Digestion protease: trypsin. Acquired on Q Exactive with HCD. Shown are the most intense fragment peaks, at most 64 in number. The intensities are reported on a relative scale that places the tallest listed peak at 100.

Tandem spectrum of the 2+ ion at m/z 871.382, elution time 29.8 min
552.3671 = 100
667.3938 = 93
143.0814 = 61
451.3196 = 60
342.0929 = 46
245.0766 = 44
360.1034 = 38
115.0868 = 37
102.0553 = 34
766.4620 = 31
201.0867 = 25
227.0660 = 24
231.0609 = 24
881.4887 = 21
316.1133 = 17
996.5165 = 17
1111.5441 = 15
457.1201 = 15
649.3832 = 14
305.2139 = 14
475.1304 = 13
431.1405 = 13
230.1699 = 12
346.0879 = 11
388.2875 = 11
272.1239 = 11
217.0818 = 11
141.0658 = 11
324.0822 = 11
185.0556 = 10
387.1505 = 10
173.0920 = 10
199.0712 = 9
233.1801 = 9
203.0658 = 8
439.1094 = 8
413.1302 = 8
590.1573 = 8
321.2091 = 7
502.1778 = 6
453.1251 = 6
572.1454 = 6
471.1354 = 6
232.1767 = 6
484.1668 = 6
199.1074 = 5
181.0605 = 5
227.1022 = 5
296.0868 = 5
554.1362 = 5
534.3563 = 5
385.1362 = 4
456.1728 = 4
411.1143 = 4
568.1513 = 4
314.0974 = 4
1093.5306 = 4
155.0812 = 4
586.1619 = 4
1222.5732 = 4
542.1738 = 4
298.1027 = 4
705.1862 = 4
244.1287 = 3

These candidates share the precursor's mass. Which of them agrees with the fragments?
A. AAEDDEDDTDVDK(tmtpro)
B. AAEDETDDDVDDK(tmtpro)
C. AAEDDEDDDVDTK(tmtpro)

AAEDDEDDDVDTK(tmtpro), candidate C. Matches among the b and y ions: 8 for A, 4 for B and 11 for C.

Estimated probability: 99%
What each peak is:
m/z 102.0553: imm E
m/z 115.0868: a2
m/z 143.0814: b2
m/z 173.0920: internal-AE-CO
m/z 199.0712: internal-DT-H2O
m/z 201.0867: internal-AE
m/z 203.0658: internal-DD-CO
m/z 217.0818: internal-DT
m/z 227.0660: internal-ED-H2O
m/z 231.0609: internal-DD
m/z 244.1287: a3
m/z 245.0766: internal-ED
m/z 272.1239: b3
m/z 298.1027: internal-AED-H2O
m/z 305.2139: whole tag
m/z 316.1133: internal-AED
m/z 342.0929: internal-EDD-H2O
m/z 346.0879: internal-DDD
m/z 360.1034: internal-EDD
m/z 387.1505: b4
m/z 431.1405: internal-AEDD
m/z 451.3196: y1
m/z 475.1304: internal-DDED
m/z 484.1668: b5-H2O
m/z 502.1778: b5
m/z 534.3563: y2-H2O
m/z 552.3671: y2
m/z 649.3832: y3-H2O
m/z 667.3938: y3
m/z 766.4620: y4
m/z 881.4887: y5
m/z 996.5165: y6
m/z 1093.5306: y7-H2O
m/z 1111.5441: y7
m/z 1222.5732: y8-H2O